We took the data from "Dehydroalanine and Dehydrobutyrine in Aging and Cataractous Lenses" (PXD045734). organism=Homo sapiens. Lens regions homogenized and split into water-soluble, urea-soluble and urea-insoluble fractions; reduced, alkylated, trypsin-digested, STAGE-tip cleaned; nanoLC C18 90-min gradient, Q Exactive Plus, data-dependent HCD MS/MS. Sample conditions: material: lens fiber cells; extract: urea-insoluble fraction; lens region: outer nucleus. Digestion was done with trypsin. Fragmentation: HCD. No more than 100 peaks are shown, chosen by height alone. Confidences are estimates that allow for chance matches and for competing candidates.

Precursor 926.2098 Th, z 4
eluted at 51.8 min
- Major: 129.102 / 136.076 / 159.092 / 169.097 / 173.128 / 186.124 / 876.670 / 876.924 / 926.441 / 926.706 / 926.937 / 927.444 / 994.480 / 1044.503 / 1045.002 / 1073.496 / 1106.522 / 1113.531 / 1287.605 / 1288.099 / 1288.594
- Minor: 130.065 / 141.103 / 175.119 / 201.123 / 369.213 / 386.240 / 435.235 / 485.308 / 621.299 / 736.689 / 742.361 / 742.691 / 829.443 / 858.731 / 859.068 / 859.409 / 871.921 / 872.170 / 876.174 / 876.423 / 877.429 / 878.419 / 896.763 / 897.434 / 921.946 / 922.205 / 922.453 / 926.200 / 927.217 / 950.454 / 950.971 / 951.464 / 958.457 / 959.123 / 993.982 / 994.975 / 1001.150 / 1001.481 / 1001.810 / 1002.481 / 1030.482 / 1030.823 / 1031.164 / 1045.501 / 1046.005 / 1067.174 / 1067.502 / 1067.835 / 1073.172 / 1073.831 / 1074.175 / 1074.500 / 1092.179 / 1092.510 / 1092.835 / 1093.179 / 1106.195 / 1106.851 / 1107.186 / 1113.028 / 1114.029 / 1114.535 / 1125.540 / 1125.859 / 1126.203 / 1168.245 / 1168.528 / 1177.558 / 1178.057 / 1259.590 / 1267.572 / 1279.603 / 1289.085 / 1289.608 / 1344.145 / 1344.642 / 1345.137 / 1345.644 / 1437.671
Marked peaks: 1288.10 [y21²⁺ iso1] | 1288.59 [y21²⁺ iso2] | 1045.00 [y17²⁺ iso1] | 159.09 [imm(W)] | 1287.61 [y21²⁺] | 1044.50 [y17²⁺] | 1113.53 [y18²⁺ iso1] | 876.92 [y14²⁺] | 1106.52 [y28³⁺ iso1] | 173.13 [a2] | 136.08 [imm(Y)] | 994.48 [y16²⁺ iso1] | 876.67 [y29⁴⁺ iso2] | 876.42 [y29⁴⁺ iso1] | 926.20 [p⁴⁺] | 993.98 [y16²⁺] | 1045.50 [y17²⁺ iso2] | 1113.03 [y18²⁺] | 1289.09 [y21²⁺ iso3] | 1001.48 [y25³⁺ iso1] | 1106.85 [y28³⁺ iso2] | 485.31 [b4] | 1344.64 [y22²⁺ iso1] | 994.98 [y16²⁺ iso2] | 876.17 [y29⁴⁺] | 1178.06 [y19²⁺ iso1] | 742.69 [y18³⁺ iso1] | 1073.17 [y27³⁺] | 1114.03 [y18²⁺ iso2] | 369.21 [b3-NH3] | 1001.15 [y25³⁺] | 922.21 [p-NH3⁴⁺ iso1] | 1107.19 [y28³⁺ iso3] | 1345.14 [y22²⁺ iso2] | 175.12 [y1] | 922.45 [p-NH3⁴⁺ iso2] | 1344.15 [y22²⁺] | 859.41 [y21³⁺ iso2] | 1114.54 [y18²⁺ iso3] | 859.07 [y21³⁺ iso1] | 201.12 [b2] | 1177.56 [y19²⁺] | 435.24 [y3] | 1046.01 [y17²⁺ iso3] | 877.43 [y14²⁺ iso1] | 829.44 [b8] | 1106.20 [y28³⁺] | 1345.64 [y22²⁺ iso3] | 958.46 [y23³⁺] | 858.73 [y21³⁺] | 1001.81 [y25³⁺ iso2] | 921.95 [p-NH3⁴⁺] | 386.24 [b3] | 950.45 [y15²⁺] | 621.30 [y5] | 742.36 [y18³⁺]
Ranked matches:
* SLK[Carbamidomethyl]VESGAWIGYEHTSFC[Carbamidomethyl]GQQFILERGEYPR [0.85]
Formula: C166H245N45O50S
Calculated mass: 3700.7733 Da
Error: +9.9 ppm
Share of listed intensity explained: 55%
Backbone bonds with an ion: 16 of 30
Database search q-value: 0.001
Protein: Beta-crystallin A3 (CRYBA1, P05813)
Protein positions: 65-95
Order taken from the database: S1-L2, E5-S6, G7-A8, G11-Y12, C18-R26, G27-E28, Y29-P30